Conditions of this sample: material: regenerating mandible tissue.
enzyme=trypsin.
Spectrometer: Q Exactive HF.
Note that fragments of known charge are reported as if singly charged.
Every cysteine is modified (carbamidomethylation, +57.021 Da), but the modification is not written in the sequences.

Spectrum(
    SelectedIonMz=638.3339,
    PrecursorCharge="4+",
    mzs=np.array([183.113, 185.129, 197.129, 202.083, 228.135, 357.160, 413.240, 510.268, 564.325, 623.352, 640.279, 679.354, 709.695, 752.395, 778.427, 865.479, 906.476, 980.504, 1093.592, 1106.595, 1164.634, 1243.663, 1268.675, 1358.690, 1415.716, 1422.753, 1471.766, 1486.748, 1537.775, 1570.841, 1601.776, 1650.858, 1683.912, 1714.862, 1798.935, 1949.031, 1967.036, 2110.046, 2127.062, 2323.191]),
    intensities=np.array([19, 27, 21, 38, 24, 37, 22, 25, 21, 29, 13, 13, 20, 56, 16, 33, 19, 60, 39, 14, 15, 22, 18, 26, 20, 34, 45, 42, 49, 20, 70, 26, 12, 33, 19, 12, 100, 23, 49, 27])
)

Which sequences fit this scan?
INPVCPADLVIDHSIQVDFNRK
Certainty: very high, 99%

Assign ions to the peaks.
197.129: internal-PV
228.135: b2
357.160: internal-PVC
564.325: y4
640.279: internal-PVCPAD
679.354: y5
709.695: y18(3+)
778.427: y6
906.476: y7
980.504: b9
1106.595: y9
1243.663: y10
1358.690: y11
1471.766: y12
1570.841: y13
1683.912: y14
1798.935: y15
1949.031: y17-H2O
1967.036: y17
2110.046: y18-NH3
2127.062: y18
2323.191: y20

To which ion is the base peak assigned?
Assignment for m/z 1967.036: y17, i.e. the last 17 residues (PADLVIDHSIQVDFNRK), charge 1+.

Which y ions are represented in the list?
y4, y5, y6, y7, y9, y10, y11, y12, y13, y14, y15, y17, y18 and y20.

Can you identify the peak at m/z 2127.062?
The peak at m/z 2127.062 belongs to y18, i.e. the last 18 residues (CPADLVIDHSIQVDFNRK), charge 1+.

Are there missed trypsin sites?
Number missed: 1, directly after R21.